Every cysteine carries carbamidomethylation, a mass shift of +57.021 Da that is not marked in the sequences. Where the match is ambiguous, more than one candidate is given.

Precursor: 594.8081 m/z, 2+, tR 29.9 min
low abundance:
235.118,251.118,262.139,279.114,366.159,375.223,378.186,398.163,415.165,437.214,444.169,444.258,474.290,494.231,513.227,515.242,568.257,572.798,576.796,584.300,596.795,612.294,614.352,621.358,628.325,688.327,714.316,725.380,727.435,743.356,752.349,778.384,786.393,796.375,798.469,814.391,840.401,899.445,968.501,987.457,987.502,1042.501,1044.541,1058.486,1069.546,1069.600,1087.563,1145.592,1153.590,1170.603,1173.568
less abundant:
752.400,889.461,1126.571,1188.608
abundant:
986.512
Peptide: TTPHMFVIDK
Chance of being right: 0.99
Could also be: n/a
Modifications: none
Calculated mass: 1187.6009 Da
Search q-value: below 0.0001
Precursor neutral mass: 1187.602 Da
Assignments: int. PH = 235.118; int. MF-CO = 251.118; y2 = 262.139; int. MF = 279.114; int. PHM = 366.159; y3 = 375.223; int. MFV = 378.186; b4 = 437.214; y4 = 474.290; int. PHMF = 513.227; int. HMFV = 515.242; b5 = 568.257; int. PHMFV = 612.294; y5 = 621.358; int. PHMFVI = 725.380; y6 = 752.400; a7 = 786.393; b7-H2O = 796.375; b7 = 814.391; y7 = 889.461; y8-H2O = 968.501; y8 = 986.512; b9 = 1042.501; y9-H2O = 1069.546; y9 = 1087.563; p = 1188.608

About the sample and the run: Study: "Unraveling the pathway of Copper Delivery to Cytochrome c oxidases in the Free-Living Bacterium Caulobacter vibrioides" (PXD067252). This sample is of Caulobacter vibrioides NA1000 origin. Recorded for this sample: strain: NA1000; material: whole cells. The proteins had been digested by trypsin. Measurements were performed with timsTOF Pro as the instrument.